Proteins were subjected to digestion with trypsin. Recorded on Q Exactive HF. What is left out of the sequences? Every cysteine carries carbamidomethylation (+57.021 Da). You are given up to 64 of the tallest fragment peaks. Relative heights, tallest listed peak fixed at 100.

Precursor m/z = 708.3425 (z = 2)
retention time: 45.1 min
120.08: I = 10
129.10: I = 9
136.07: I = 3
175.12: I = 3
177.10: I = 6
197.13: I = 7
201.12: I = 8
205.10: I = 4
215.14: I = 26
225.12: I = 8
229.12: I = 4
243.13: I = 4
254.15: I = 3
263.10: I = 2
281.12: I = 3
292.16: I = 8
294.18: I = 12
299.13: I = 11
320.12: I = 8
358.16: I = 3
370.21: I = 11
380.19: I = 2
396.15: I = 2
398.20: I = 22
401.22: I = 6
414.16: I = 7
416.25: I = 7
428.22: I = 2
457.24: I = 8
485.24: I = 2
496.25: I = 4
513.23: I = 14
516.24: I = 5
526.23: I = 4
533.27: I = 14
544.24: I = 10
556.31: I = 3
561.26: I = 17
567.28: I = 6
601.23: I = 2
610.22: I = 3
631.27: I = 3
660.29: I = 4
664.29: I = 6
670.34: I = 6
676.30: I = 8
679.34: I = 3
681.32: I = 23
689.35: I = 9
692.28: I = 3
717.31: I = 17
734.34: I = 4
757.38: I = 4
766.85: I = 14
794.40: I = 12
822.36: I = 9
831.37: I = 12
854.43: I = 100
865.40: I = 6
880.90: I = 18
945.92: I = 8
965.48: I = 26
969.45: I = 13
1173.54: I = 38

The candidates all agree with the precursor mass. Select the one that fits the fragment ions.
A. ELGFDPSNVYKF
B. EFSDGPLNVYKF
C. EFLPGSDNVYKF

A.

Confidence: 99%
Ions assigned:
imm. F	120.08
imm. Y	136.07
a2	215.14
b2-H2O	225.12
b2	243.13
internal PSN-H2O	281.12
y2	294.18
internal PSN	299.13
internal GFD	320.12
internal PSNV	398.20
internal DPSN	414.16
y3	457.24
y8 2+	485.24
b5-H2O	544.24
y4	556.31
internal PSNVY	561.26
y5	670.34
internal PSNVYK	689.35
y6	757.38
y7	854.43
y8	969.45
y10	1173.54